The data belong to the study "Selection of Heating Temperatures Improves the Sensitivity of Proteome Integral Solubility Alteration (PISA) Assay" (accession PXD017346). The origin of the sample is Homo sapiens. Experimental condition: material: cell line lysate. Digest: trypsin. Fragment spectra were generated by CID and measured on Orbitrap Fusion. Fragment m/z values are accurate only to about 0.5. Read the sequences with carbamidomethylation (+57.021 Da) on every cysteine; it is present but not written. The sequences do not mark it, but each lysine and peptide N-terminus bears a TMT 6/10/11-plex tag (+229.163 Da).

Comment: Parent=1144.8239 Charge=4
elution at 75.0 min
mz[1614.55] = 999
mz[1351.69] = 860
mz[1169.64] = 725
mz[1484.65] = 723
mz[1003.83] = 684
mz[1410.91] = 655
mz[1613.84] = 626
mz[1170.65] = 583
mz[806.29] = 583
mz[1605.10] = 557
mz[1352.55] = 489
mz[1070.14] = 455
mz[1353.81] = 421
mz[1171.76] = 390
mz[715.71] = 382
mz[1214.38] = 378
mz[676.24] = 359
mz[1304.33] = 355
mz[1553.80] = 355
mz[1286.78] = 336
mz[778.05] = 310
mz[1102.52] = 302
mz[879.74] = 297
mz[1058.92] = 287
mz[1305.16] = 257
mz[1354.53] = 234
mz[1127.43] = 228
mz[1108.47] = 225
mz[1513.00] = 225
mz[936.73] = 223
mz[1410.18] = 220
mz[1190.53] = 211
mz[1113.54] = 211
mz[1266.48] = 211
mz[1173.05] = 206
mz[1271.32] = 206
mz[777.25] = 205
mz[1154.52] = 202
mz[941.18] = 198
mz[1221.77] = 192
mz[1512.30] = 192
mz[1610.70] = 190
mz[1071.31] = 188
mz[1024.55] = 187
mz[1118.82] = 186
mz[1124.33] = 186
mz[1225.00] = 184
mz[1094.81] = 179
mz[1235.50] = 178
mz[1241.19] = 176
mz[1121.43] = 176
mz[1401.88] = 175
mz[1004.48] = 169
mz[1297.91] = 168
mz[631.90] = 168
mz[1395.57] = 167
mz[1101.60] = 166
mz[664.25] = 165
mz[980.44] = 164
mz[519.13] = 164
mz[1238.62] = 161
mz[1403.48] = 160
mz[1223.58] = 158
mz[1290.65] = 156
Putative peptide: LQEDPPAGVSGAPSENNIMVWNAVIFGPEGTPFEDGTFK
Conf.: 0.90
Molecular formula: C201[13C]8H313N47[15N]2O64S; Calculated mass: 4575.2674 Da; Precursor mass error: -0.2 ppm; Share of listed intensity explained: 26%; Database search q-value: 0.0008; From protein: Ubiquitin-conjugating enzyme E2 A (UBE2A, P49459); Position in protein: 16-54; Taxon: Homo sapiens
Peak assignments: y8 at 1169.64, y12 at 1553.80, y13 at 1610.70, y14++ at 879.74, b7 at 980.44, b10 at 1223.58, b12 at 1351.69, b20++ at 1118.82, b23++ at 1304.33, b24++ at 1353.81, b25++ at 1410.18, b27++ or y25-H2O++ at 1512.30, y8 M+1 at 1170.65, b12 M+1 at 1352.55